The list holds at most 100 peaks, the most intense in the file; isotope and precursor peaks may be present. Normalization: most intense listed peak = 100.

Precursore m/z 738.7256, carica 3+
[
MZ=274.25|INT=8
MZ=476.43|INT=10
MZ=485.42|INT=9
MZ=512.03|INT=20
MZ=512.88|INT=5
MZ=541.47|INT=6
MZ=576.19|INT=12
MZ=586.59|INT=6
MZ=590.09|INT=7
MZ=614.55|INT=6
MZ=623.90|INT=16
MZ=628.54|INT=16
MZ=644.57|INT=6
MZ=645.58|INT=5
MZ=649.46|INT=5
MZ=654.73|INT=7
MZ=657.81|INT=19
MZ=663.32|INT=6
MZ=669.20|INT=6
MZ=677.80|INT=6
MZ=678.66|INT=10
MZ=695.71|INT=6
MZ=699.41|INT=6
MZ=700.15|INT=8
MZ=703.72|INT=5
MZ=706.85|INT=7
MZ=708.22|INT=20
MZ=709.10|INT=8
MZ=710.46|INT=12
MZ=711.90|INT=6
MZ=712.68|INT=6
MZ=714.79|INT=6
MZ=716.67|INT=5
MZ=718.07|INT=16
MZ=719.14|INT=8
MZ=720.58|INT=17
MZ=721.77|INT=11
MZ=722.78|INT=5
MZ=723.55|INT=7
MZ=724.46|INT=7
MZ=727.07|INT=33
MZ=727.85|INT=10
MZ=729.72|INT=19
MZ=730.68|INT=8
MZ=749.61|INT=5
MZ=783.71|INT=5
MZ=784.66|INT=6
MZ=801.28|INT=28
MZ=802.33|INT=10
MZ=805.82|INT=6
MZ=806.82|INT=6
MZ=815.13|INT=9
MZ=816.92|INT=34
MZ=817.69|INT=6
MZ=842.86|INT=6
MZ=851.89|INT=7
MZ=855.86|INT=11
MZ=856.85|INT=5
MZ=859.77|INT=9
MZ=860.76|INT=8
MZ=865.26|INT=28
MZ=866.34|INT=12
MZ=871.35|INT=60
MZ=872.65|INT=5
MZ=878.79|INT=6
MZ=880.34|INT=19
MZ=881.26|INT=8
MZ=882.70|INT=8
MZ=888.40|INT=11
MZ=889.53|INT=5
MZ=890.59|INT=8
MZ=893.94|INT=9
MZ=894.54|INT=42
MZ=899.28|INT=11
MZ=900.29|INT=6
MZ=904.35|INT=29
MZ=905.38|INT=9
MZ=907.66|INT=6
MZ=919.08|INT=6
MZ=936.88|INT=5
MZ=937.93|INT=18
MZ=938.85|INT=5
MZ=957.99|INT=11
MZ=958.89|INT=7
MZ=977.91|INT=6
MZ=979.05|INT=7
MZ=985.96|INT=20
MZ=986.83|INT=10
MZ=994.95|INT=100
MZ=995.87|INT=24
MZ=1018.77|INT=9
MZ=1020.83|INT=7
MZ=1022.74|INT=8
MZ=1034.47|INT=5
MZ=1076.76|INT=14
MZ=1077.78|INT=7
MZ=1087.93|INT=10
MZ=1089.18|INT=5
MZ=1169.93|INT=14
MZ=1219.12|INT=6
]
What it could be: {"LINDGTWTYKPPTLDNLPR": "99%"}
Elemental formula: C101H156N26O30; Cleavages seen: 7 of 18; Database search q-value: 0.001; Observed mass: 2213.155 Da; Order not shown by the fragments: G5-W7, T8-Y9, P11-T13, L14-R19
Explained peaks:
y17(2+): 994.95
y15-H2O(2+) or y15-NH3(2+): 871.35
y6: 727.07
y13(2+) or b14(2+): 801.28
y12(2+): 708.22
y9(2+): 512.03
y15(2+): 880.34
y16(2+): 937.93
y10(2+): 576.19
y6-NH3: 710.46
y9: 1022.74

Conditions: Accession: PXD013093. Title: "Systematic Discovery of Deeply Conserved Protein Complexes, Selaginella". The sample was sourced from Selaginella moellendorffii. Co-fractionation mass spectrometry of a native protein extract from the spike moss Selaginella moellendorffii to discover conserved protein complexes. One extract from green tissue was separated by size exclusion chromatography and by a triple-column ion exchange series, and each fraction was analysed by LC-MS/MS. Experimental condition: run type: fraction series; material: green tissue; extract: native protein extract, size exclusion chromatography; fraction: SEC fraction 04. The protein sample was treated with trypsin for digestion. Spectra were acquired on Orbitrap Fusion Lumos. Fragment masses are of low resolution, good to about 0.5 m/z.